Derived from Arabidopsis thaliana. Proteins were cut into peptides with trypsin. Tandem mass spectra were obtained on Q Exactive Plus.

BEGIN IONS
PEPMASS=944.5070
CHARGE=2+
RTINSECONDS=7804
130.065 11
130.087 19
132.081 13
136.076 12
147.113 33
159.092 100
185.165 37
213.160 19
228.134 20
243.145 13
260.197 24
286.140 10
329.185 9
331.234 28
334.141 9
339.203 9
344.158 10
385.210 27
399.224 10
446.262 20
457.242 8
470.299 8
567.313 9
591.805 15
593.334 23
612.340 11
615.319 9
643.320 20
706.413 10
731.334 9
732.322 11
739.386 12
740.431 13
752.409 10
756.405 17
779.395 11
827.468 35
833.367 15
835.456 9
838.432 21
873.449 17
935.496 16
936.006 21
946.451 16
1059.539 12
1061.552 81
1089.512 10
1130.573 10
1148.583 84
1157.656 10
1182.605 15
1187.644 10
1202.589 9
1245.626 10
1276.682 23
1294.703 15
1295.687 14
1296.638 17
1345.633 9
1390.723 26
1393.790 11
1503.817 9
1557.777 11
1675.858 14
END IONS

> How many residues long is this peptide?
Number of residues: 17.

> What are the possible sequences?
LVGDLNKSPEEIFDALK (high)

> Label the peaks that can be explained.
y1+ = 147.11, y2+ = 260.20, y3+ = 331.23, y4+ = 446.26, y5+ = 593.33, y6+ = 706.41, y7+ = 835.46, y9+ = 1061.55, y10+ = 1148.58, y11+ = 1276.68, y12+ = 1390.72, y13+ = 1503.82, y13++ = 752.41, y15+ = 1675.86, y15++ = 838.43, b2+ = 213.16, b4+ = 385.21, b6+ = 612.34, b7+ = 740.43, b8+ = 827.47, b11+ = 1182.61, b11++ = 591.81, b12+ = 1295.69, b14+ = 1557.78, b14++ = 779.40, y1-NH3+ = 130.09, y10-H2O+ = 1130.57, a2+ = 185.17, precursor-H2O++ = 935.50, LN internal = 228.13, NK internal = 243.15, GDL internal = 286.14, FDA internal = 334.14

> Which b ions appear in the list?
b2, b4, b6, b7, b8, b11, b12 and b14.

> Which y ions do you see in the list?
y1, y2, y3, y4, y5, y6, y7, y9, y10, y11, y12, y13 and y15.

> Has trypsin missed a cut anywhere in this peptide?
1 (after K7).

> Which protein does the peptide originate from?
Phosphoenolpyruvate carboxylase 1 (PPC1, Q9MAH0), residues 146 to 162 (not unique: other genes encoding it, 1).